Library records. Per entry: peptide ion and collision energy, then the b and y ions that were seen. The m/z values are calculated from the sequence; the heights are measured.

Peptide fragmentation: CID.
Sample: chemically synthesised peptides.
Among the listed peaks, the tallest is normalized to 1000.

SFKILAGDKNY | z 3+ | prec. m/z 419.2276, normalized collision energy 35
182.081 100 "y1", 235.108 120 "b2", 270.127 10 "y4^2", 295.189 110 "b5^2", 296.124 30 "y2", 298.637 190 "y5^2"
330.708 290 "b6^2", 334.156 320 "y6^2", 359.218 70 "b7^2", 363.203 20 "b3", 390.698 30 "y7^2", 424.219 40 "y3"
447.240 20 "y8^2", 476.287 100 "b4", 480.779 30 "b9^2", 511.287 1000 "y9^2", 537.801 260 "b10^2", 539.246 190 "y4"
584.822 60 "y10^2", 589.371 260 "b5", 596.267 590 "y5", 660.408 160 "b6", 667.305 200 "y6", 960.551 10 "b9"

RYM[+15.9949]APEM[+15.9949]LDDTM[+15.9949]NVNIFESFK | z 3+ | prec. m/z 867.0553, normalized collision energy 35
294.181 33 "y2", 381.213 132 "y3", 385.708 22 "y6^2", 456.191 33 "b7^2", 467.207 44 "b3", 492.263 44 "y8^2"
510.256 198 "y4", 512.733 44 "b8^2", 538.244 176 "b4", 549.285 44 "y9^2", 570.247 77 "b9^2", 622.803 121 "y10^2"
627.760 33 "b10^2", 635.297 55 "b5", 657.324 472 "y5", 673.326 99 "y11^2", 678.284 143 "b11^2", 751.802 220 "b12^2"
764.340 88 "b6", 770.408 198 "y6", 788.353 121 "y13^2", 808.823 165 "b13^2", 844.895 231 "y14^2", 858.357 1000 "b14^2"
884.451 692 "y7", 911.375 88 "b7", 915.379 143 "b15^2", 971.921 747 "b16^2", 982.934 33 "y16^2", 983.520 187 "y8"
1024.459 88 "b8", 1031.461 55 "y17^2", 1045.455 286 "b17^2", 1066.979 44 "y18^2", 1097.563 264 "y9", 1109.976 439 "b18^2"
1139.486 143 "b9", 1140.497 44 "y19^2", 1153.492 176 "b19^2", 1222.029 33 "y20^2", 1227.026 132 "b20^2", 1244.598 99 "y10"
1254.513 55 "b10", 1345.646 33 "y11", 1355.561 44 "b11", 1460.673 55 "y12", 1502.596 22 "b12", 1575.700 33 "y13"
1829.750 11 "b15"

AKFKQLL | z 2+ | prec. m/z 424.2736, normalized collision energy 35
132.102 70 "y1", 200.139 280 "b2", 245.186 110 "y2", 302.184 20 "b5^2", 347.208 110 "b3", 358.726 510 "b6^2"
373.245 60 "y3", 388.755 180 "y6^2", 475.303 80 "b4", 501.340 120 "y4", 603.361 80 "b5", 648.408 1000 "y5"
716.445 190 "b6"

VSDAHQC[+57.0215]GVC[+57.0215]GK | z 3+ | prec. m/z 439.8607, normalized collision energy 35
187.108 80 "b2", 302.135 20 "b3", 319.648 10 "b6^2", 399.664 10 "b7^2", 404.676 50 "y7^2", 428.174 30 "b8^2"
473.205 50 "y8^2", 508.724 130 "y9^2", 510.231 50 "b5", 520.255 20 "y5", 557.724 60 "b10^2", 566.237 710 "y10^2"
609.753 1000 "y11^2"

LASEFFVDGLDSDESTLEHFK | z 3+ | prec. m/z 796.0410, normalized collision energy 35
401.203 20 "b4", 431.240 10 "y3", 548.271 30 "b5", 560.283 20 "y4", 596.778 20 "y10^2", 654.291 30 "y11^2"
673.367 10 "y5", 695.340 30 "b6", 710.833 20 "y12^2", 739.344 140 "y13^2", 774.414 20 "y6", 846.392 300 "y15^2"
861.446 20 "y7", 909.435 20 "b8", 919.926 590 "y16^2", 990.489 20 "y8", 993.460 560 "y17^2", 1057.981 120 "y18^2"
1101.497 1000 "y19^2", 1105.516 10 "y9", 1137.016 110 "y20^2", 1192.548 20 "y10", 1307.575 10 "y11"

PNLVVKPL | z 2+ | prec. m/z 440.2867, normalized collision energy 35
212.103 870 "b2", 228.663 140 "y4^2", 229.155 1000 "y2", 325.187 760 "b3", 326.213 130 "b6^2", 357.250 440 "y3"
374.739 160 "b7^2", 391.760 20 "y7^2", 424.255 500 "b4", 456.318 690 "y4", 523.324 390 "b5", 555.386 830 "y5"
651.419 260 "b6", 668.471 790 "y6", 748.472 30 "b7", 782.513 230 "y7"

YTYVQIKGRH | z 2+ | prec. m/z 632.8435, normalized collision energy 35
265.118 128 "b2", 312.178 77 "y2", 369.199 718 "y3", 369.722 205 "y6^2", 419.256 231 "y7^2", 428.182 179 "b3"
448.747 26 "b7^2", 477.258 51 "b8^2", 497.294 692 "y4", 500.788 1000 "y8^2", 527.250 256 "b4", 551.312 385 "y9^2"
555.309 641 "b9^2", 610.378 923 "y5", 655.309 128 "b5", 738.437 846 "y6", 768.393 282 "b6", 837.505 308 "y7"
896.488 77 "b7", 953.509 51 "b8", 1000.569 231 "y8", 1109.610 615 "b9"